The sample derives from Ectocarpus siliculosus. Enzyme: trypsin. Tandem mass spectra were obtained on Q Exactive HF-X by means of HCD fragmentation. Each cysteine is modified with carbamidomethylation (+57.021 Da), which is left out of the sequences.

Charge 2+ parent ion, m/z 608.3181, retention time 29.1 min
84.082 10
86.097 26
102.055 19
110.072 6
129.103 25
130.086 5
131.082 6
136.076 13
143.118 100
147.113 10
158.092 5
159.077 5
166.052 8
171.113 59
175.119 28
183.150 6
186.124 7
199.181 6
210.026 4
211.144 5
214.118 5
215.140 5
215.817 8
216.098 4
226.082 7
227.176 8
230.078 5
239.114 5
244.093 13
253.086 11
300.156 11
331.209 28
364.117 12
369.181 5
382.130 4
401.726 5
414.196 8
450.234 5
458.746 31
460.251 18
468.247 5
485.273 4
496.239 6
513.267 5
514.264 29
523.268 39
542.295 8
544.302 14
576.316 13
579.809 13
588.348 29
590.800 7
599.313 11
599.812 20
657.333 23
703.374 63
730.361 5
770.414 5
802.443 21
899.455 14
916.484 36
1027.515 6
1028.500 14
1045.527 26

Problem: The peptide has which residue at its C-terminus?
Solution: It is arginine (R).

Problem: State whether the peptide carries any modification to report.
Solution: None to report.

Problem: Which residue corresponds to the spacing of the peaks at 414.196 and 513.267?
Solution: A residue mass of 99.068, that of valine (V), matches the observed gap of 99.071.

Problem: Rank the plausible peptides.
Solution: {"GLENVDKEGVR": "99%"}

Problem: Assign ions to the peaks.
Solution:
143.118,a2
703.374,y6
171.113,b2
523.268,y9++
916.484,y8
458.746,y8++
514.264,y9-H2O++
588.348,y5
331.209,y3
175.119,y1
1045.527,y9
86.097,imm(L/I)
802.443,y7
599.812,prec-NH3++
102.055,imm(E)
460.251,y4
899.455,y8-NH3
1028.500,y9-NH3
244.093,internal EN
579.809,y10++
300.156,b3
599.313,prec-H2O++
84.082,imm(K-NH3)
414.196,b4
186.124,internal NV-CO
226.082,internal EN-H2O
1027.515,y9-H2O
496.239,b5-NH3
513.267,b5
214.118,internal NV
158.092,y1-NH3
401.726,y7++
450.234,y8-NH3++
485.273,a5
216.098,internal EN-CO